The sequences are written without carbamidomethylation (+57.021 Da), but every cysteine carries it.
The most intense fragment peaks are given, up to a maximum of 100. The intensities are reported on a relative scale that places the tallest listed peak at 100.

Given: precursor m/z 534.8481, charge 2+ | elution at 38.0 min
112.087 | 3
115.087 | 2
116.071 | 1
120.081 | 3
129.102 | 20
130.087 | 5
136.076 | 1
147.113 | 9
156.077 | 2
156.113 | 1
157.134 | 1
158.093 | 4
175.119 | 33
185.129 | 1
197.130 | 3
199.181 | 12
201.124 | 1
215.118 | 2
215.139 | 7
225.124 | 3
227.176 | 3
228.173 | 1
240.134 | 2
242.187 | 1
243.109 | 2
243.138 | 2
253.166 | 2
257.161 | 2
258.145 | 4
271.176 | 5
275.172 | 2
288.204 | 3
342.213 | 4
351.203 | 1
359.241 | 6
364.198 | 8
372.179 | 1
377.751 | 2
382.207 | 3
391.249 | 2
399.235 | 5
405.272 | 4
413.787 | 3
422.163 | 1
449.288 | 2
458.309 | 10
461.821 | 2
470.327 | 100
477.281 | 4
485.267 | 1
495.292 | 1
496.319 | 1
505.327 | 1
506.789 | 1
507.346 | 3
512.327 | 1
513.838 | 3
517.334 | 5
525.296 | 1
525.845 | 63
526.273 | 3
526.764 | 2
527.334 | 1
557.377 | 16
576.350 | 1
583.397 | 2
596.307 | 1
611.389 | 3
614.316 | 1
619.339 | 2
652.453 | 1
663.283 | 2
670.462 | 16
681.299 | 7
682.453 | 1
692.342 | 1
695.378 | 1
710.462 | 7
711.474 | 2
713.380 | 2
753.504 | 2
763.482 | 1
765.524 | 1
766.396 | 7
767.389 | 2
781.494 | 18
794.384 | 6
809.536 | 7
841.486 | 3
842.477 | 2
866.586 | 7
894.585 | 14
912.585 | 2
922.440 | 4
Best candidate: ELRIVVAIR - almost certain
Modifications: none | Calculated mass: 1067.6815 Da | Precursor error: +0.1 ppm | Order not shown by the fragments: none
Fragment assignments: 175.119 (y1), 288.204 (y2), 359.241 (y3), 458.309 (y4), 557.377 (y5), 670.462 (y6), 413.787 (y7²⁺), 470.327 (y8²⁺), 243.138 (b2), 399.235 (b3), 512.327 (b4), 611.389 (b5), 710.462 (b6), 781.494 (b7), 391.249 (b7²⁺), 894.585 (b8), 158.093 (y1-NH3), 271.176 (y2-NH3), 342.213 (y3-NH3), 809.536 (y7-NH3), 405.272 (y7-NH3²⁺), 461.821 (y8-NH3²⁺), 225.124 (b2-H2O), 382.207 (b3-NH3), 495.292 (b4-NH3), 763.482 (b7-H2O), 215.139 (a2), 583.397 (a5), 753.504 (a7), 866.586 (a8), 525.845 (precursor-H2O²⁺), 157.134 (internal-AI-CO), 185.129 (internal-AI), 112.087 (Imm-R-NH3)

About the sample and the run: The sample: run type: standard. The spectra were recorded with HCD fragmentation. Sample: chemically synthesised peptides.